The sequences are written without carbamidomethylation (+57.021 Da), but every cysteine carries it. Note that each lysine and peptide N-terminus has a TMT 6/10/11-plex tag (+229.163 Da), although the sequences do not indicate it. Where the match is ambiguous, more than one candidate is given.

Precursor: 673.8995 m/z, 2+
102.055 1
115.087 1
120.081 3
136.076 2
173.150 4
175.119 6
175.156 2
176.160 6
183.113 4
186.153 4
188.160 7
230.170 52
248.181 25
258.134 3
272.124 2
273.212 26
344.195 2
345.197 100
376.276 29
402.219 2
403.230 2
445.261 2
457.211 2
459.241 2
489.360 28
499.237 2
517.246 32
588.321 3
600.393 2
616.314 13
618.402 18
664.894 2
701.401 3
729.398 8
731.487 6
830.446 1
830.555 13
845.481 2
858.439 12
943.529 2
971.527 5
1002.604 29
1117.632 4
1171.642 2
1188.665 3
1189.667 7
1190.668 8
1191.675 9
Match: N[+0.9840]GDVIELK - confident, 99%
Elemental formula: C54[13C]8H105N11[15N]2O19; Error: -1.1 ppm; Backbone bonds with an ion: 7 of 7; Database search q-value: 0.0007; From protein: Tyrosine-protein phosphatase non-receptor type 11 (Ptpn11, P35235); Location: 92-99; Observed mass: 1345.784 Da; Stretches of unproven order: none
Identified fragments:
102.055  Imm-E
230.170  whole tag
272.124  int(GDV)
345.197  b1
376.276  y1
402.219  b2
489.360  y2
499.237  b3-H2O
517.246  b3
588.321  a4
600.393  y3-H2O
616.314  b4
618.402  y3
664.894  precursor-H2O^2
701.401  a5
729.398  b5
731.487  y4
830.446  a6
830.555  y5
858.439  b6
943.529  a7
971.527  b7
1002.604  y7

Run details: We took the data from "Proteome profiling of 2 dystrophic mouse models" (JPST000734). This one is from Mus musculus. Recorded for this sample: strain: C57BL/6 background; material: tibialis anterior muscle; health: mixed: healthy and Duchenne muscular dystrophy models; multiplexed genotypes: wild type, mdx, mdx52 (3 mice each); fraction: IEF fraction 06. The peptides result from digestion with trypsin. Fragmentation: HCD; instrument: Q Exactive.